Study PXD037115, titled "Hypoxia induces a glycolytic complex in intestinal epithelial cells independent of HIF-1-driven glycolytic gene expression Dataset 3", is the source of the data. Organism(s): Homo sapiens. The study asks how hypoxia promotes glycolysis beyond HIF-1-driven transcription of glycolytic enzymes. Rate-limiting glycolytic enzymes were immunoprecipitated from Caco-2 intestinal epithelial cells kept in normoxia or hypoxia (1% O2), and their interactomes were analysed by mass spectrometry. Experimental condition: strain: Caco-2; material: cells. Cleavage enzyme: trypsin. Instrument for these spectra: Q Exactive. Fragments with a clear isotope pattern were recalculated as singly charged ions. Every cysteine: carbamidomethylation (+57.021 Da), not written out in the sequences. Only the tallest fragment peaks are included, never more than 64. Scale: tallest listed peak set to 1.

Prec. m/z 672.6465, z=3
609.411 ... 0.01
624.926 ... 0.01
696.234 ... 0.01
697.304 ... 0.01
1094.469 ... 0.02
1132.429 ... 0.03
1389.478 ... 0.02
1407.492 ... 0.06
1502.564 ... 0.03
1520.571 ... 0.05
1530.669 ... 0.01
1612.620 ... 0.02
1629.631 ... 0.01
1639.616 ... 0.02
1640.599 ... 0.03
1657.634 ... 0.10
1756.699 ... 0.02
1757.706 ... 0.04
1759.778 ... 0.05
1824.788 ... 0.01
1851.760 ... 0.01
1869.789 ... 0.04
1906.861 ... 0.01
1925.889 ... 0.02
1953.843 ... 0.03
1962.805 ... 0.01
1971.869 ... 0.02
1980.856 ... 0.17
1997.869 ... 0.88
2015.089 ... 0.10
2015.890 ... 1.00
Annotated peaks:
* 609.411 = y5
* 697.304 = y12^2
* 1530.669 = y13
* 1759.778 = y15
* 1132.429 = b10
* 1407.492 = b12
* 1520.571 = b13
* 1657.634 = b14
* 1756.699 = b15
* 1869.789 = b16
* 1389.478 = b12-H2O
* 1502.564 = b13-H2O
* 1639.616 = b14-H2O
* 1640.599 = b14-NH3
* 1851.760 = b16-H2O
* 1629.631 = a14
* 2015.890 = precursor
* 1757.706 = b15 M+1
Best match: QQTQHAVEGDCDIHVLK with a potassium ion in place of a proton (+37.956 Da) (unlocalised)
Reliability: 90%
Neutral mass: 2014.918 Da